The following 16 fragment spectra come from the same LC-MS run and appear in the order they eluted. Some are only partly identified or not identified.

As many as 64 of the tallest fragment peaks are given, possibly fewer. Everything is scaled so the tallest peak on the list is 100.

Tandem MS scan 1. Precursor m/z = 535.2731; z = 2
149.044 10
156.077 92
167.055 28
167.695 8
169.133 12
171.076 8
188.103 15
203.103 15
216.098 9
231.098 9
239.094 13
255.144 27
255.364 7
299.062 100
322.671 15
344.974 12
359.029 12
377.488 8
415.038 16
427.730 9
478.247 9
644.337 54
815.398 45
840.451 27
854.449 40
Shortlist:
- NTGTGRVEVH 0.75
- other 0.25
Peak identities:
156.077: y(1)
815.398: b(8)
854.449: y(8)
255.144: y(2)
188.103: a(2)
478.247: y(9)²⁺
427.730: y(8)²⁺
216.098: b(2)

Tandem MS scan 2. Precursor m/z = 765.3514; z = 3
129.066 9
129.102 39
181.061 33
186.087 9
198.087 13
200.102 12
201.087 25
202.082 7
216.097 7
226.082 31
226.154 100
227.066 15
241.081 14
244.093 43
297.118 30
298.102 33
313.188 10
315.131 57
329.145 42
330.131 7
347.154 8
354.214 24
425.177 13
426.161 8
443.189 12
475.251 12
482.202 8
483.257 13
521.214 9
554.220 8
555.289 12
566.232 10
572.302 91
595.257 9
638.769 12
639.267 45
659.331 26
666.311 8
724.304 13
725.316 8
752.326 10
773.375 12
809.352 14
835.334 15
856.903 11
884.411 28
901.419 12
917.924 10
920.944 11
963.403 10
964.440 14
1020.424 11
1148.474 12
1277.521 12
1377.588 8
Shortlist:
- QDAQQGSHQGQEVQNSPKQEA 0.90
Monoisotopic mass: 2293.0319 Da
Explained intensity: 79%
Peak identities:
226.154: internal-PK
572.302: y(5)
315.131: b(3)
639.267: b(12)-NH3²⁺
244.093: b(2)
329.145: y(3)-H2O
298.102: b(3)-NH3
226.082: b(2)-H2O
297.118: b(3)-H2O
884.411: y(8)-NH3
659.331: y(6)
201.087: y(2)-H2O
354.214: internal-PKQ
835.334: b(8)-NH3
227.066: b(2)-NH3
809.352: b(15)-H2O²⁺
483.257: internal-PKQE
425.177: b(4)-H2O
638.769: b(12)-H2O²⁺
475.251: y(4)
200.102: internal-AQ
443.189: b(4)
901.419: y(8)
773.375: y(7)
1277.521: b(12)-NH3
1148.474: b(11)-NH3
1020.424: b(10)-NH3
917.924: y(17)-NH3²⁺
752.326: b(14)-H2O²⁺
313.188: internal-SPK
963.403: b(9)-NH3
186.087: internal-QG
426.161: b(4)-NH3
347.154: y(3)
554.220: b(5)-NH3
482.202: b(9)-NH3²⁺
330.131: y(3)-NH3
216.097: a(2)
202.082: internal-NS

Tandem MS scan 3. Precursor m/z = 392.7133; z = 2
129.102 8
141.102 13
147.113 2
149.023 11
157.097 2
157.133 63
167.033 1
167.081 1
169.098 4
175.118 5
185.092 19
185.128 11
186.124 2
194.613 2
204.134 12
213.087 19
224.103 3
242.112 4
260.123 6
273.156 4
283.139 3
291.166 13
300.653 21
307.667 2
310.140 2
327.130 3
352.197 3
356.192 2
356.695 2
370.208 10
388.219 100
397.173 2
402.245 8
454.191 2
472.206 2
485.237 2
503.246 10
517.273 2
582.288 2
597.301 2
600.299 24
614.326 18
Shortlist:
- AIPDPSGK 0.99
Monoisotopic mass: 783.4127 Da
Explained intensity: 80%
Peak identities:
388.219: y(4)
157.133: a(2)
600.299: y(6)
300.653: y(6)²⁺
185.092: internal-PS
213.087: internal-PD
291.166: y(3)
204.134: y(2)
185.128: b(2)
503.246: y(5)
370.208: y(4)-H2O
129.102: y(1)-H2O
242.112: internal-PSG
273.156: y(3)-H2O
224.103: internal-PSG-H2O
186.124: y(2)-H2O
454.191: internal-PDPSG
194.613: y(4)²⁺
582.288: y(6)-H2O
310.140: internal-PDP
397.173: internal-PDPS
485.237: y(5)-H2O
157.097: internal-PS-CO
147.113: y(1)
167.081: internal-PS-H2O

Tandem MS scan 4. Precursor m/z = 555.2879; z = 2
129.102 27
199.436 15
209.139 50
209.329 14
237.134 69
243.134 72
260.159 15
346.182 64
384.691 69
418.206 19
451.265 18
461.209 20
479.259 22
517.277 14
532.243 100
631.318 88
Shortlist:
- IEVHVAN(deam)GRN 0.98
Monoisotopic mass: 1108.5625 Da
Explained intensity: 85%
Peak identities:
532.243: y(5)
631.318: y(6)
243.134: b(2)
237.134: internal-VH
384.691: y(7)²⁺
346.182: y(3)
209.139: internal-VH-CO
479.259: b(4)
461.209: y(4)
451.265: a(4)

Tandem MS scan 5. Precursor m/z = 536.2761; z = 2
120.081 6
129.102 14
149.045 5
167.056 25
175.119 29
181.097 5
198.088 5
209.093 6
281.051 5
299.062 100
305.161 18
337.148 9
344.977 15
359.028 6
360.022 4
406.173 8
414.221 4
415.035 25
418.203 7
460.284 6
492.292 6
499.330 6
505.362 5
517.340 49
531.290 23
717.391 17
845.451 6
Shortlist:
- EPQSVINER 0.99
Monoisotopic mass: 1070.5356 Da
Explained intensity: 25%
Peak identities:
175.119: y(1)
531.290: y(4)
717.391: y(6)
337.148: b(3)-H2O
418.203: y(3)
209.093: b(2)-H2O
845.451: y(7)
414.221: y(7)-H2O²⁺

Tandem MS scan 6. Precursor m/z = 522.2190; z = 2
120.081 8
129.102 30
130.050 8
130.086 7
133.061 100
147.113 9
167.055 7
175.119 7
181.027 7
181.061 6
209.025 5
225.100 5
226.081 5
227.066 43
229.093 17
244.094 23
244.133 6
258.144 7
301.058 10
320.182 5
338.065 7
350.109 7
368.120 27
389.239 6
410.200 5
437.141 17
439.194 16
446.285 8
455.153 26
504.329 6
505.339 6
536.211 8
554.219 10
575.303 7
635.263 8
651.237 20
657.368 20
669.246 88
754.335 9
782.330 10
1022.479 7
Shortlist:
- DDHSVDIEN 0.99
Monoisotopic mass: 1042.4203 Da
Explained intensity: 58%
Peak identities:
133.061: y(1)
669.246: b(6)
368.120: b(3)
455.153: b(4)
244.094: y(2)-H2O
651.237: b(6)-H2O
437.141: b(4)-H2O
439.194: internal-DHSV
782.330: b(7)
554.219: b(5)
754.335: a(7)
536.211: b(5)-H2O
350.109: b(3)-H2O
225.100: internal-HS

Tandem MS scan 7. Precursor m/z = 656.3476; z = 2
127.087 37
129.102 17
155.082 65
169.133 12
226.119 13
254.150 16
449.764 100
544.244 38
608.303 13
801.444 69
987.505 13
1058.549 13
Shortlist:
- GPVAADPQTGVTAK 0.90
Monoisotopic mass: 1310.6830 Da
Explained intensity: 63%
Peak identities:
801.444: y(8)
155.082: b(2)
127.087: a(2)
129.102: y(1)-H2O
254.150: b(3)
987.505: y(10)
1058.549: y(11)
226.119: internal-PQ
608.303: b(7)

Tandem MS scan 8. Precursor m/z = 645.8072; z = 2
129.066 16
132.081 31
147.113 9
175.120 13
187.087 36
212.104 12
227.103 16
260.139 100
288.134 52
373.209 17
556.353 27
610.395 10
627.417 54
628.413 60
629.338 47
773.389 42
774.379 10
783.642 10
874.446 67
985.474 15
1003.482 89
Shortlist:
- TWETGSPNGVSR 0.90
Monoisotopic mass: 1289.6000 Da
Explained intensity: 60%
Peak identities:
260.139: a(2)
1003.482: y(10)
874.446: y(9)
288.134: b(2)
629.338: y(6)
773.389: y(8)
985.474: y(10)-H2O
175.120: y(1)
212.104: internal-PN

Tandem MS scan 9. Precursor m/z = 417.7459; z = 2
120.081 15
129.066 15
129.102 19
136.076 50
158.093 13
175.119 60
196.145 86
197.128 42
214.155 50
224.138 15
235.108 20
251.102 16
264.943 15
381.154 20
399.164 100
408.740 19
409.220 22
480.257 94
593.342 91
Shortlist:
- QIIAYAR 0.99
Monoisotopic mass: 833.4759 Da
Explained intensity: 57%
Peak identities:
480.257: y(4)
593.342: y(5)
175.119: y(1)
136.076: immonium Y
214.155: a(2)
409.220: y(3)
235.108: internal-AY
408.740: p-H2O²⁺
224.138: b(2)-H2O
158.093: y(1)-NH3

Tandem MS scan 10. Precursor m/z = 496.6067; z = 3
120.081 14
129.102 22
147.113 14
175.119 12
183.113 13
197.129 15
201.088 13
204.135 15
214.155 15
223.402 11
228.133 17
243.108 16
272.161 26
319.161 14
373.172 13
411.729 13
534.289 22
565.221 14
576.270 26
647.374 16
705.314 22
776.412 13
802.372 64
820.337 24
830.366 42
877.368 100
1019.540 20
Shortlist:
- LNQLSGVEISKDGK 0.99
Monoisotopic mass: 1486.7991 Da
Explained intensity: 27%
Peak identities:
129.102: y(1)-H2O
534.289: y(5)
1019.540: y(10)
228.133: b(2)
647.374: y(6)
204.135: y(2)
147.113: y(1)
319.161: y(3)
776.412: y(7)
373.172: internal-SGVE

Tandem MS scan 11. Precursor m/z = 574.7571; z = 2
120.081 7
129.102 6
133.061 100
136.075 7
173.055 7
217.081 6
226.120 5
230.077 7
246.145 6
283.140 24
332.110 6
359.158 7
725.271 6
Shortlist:
- GDGVTDDTAAIN 0.75
- other 0.25
Peak identities:
133.061: y(1)
230.077: b(3)
173.055: b(2)
359.158: internal-DTAA
217.081: internal-TD
246.145: y(2)
332.110: internal-TDD

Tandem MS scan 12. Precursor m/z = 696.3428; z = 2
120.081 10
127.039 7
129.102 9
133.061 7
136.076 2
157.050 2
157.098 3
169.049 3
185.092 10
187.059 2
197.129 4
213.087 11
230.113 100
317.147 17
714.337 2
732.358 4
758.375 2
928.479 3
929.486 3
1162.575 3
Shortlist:
- GIKGDSSSPVFSPN 0.90
Monoisotopic mass: 1390.6729 Da
Explained intensity: 86%
Peak identities:
230.113: y(2)
317.147: y(3)
213.087: y(2)-NH3
120.081: immonium F
185.092: internal-SP
133.061: y(1)
732.358: b(8)
197.129: internal-PV
929.486: b(10) iso1
1162.575: b(12)
928.479: b(10)
157.098: internal-SP-CO
714.337: b(8)-H2O

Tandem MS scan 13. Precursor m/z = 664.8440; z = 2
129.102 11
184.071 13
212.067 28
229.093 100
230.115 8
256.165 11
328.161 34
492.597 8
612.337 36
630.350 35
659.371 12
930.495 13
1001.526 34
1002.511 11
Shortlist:
- NGGVTLIKGPSGND 0.60
- other 0.40
Peak identities:
229.093: b(3)
328.161: b(4)
1001.526: y(10)
212.067: b(3)-NH3

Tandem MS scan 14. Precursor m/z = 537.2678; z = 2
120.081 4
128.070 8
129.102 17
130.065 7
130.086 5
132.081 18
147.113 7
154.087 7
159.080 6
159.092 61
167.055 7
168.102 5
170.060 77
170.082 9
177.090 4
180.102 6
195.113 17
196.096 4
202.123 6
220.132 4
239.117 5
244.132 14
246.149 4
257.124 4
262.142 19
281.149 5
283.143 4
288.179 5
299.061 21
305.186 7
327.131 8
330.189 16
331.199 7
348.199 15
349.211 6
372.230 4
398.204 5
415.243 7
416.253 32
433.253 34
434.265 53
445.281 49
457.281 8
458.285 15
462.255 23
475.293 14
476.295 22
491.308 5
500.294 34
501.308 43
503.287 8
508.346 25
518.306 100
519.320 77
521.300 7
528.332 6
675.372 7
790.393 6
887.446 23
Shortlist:
- WPDNVSLDK 0.95
Monoisotopic mass: 1072.5189 Da
Explained intensity: 18%
Peak identities:
159.092: immonium W
462.255: y(4)
887.446: y(8)
262.142: y(2)
129.102: y(1)-H2O
244.132: y(2)-H2O
147.113: y(1)
675.372: y(6)
790.393: y(7)
130.086: y(1)-NH3

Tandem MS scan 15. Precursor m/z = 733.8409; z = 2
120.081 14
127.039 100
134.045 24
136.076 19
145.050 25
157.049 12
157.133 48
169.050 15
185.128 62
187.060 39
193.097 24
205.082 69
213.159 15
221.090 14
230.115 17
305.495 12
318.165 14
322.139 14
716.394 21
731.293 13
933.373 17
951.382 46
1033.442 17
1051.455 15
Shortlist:
- GYTQGGSNADVVLAD 0.90
Monoisotopic mass: 1465.6685 Da
Explained intensity: 36%
Peak identities:
205.082: y(2)
951.382: b(10)
134.045: y(1)
193.097: a(2)
136.076: immonium Y
933.373: b(10)-H2O
322.139: b(3)
221.090: b(2)
318.165: y(3)

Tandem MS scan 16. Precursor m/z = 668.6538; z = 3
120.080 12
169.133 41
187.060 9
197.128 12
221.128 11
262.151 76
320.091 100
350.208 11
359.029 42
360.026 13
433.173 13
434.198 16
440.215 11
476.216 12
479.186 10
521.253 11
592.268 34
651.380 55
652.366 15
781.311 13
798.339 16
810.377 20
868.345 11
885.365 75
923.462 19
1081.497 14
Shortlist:
- AFPHDELLPVSNSYGDSR 0.90
Monoisotopic mass: 2002.9385 Da
Explained intensity: 55%
Peak identities:
262.151: y(2)
885.365: y(8)
169.133: internal-PV-CO
592.268: internal-PHDEL
810.377: b(7)
923.462: b(8)
434.198: y(4)
798.339: y(7)
1081.497: y(10)
781.311: y(7)-NH3
120.080: immonium F
197.128: internal-PV
868.345: y(8)-NH3
479.186: internal-PHDE

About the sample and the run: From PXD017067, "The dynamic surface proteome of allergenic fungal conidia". Recorded for this sample: material: resting conidia. Protease for the digest: trypsin. The measurements were made on Q Exactive.